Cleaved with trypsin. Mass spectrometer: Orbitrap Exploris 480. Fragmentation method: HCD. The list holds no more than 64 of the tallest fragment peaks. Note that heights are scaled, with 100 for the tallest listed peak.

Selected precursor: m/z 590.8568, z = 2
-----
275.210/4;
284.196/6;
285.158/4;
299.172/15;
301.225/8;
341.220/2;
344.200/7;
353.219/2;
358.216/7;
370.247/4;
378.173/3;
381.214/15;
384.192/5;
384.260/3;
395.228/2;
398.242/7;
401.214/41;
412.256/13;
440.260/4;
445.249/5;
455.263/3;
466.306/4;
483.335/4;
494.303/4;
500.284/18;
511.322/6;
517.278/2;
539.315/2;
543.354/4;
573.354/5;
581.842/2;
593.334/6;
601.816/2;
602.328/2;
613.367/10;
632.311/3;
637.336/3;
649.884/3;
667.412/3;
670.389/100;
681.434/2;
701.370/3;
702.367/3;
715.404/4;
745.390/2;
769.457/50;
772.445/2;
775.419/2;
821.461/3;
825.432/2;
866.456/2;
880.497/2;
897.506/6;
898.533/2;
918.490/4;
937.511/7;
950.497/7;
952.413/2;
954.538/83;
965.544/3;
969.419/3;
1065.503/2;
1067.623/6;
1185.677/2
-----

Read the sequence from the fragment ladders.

The precursor has m/z 590.8568 and charge 2+, which gives a neutral mass of 1179.699 Da.

We read the y series from the C-terminus, starting from water plus a proton (19.018):
y? 401.214: +382.196 = unidentified residues
y? 500.284: +99.070 = V
y? 613.367: +113.083 = L/I
y? 670.389: +57.022 = G
y? 769.457: +99.068 = V
y? 954.538: +185.081 = tentatively A + N, or G + Q, order unknown
y? 1067.623: +113.085 = L/I
The last y ion falls 113.08 short of MH+, which corresponds to L/I

Stepping through the b ions from the N-terminus, beginning from a proton (1.007):
b? 284.196: +283.189 = unidentified residues
b? 412.256: +128.060 = Q
b? 511.322: +99.066 = V
b? 681.434: +170.112 = tentatively A + V, or G + L/I, order unknown

Joining the ladders at b 284.196 and y 954.538: 57.02 = G

These steps get as far as LLGQVGLV<gap 382.196>, leaving the gaps open. I and L are not distinguished.

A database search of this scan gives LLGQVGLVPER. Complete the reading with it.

- PER: calculated 382.196, observed 382.196
Peptide mass: 1179.698 Da (calculated).

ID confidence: almost certain
Assigned peaks: b3 284.196; int(GQV) 285.158; int(LGQ) 299.172; y3-NH3 384.192; a4 384.260; b4-NH3 395.228; int(LGQV) 398.242; y3 401.214; b4 412.256; y8-H2O(2+) 440.260; b5-NH3 494.303; y4 500.284; b5 511.322; y5 613.367; y6 670.389; b7 681.434; y7 769.457; y8-NH3 880.497; y9-NH3 937.511; y9 954.538; y10 1067.623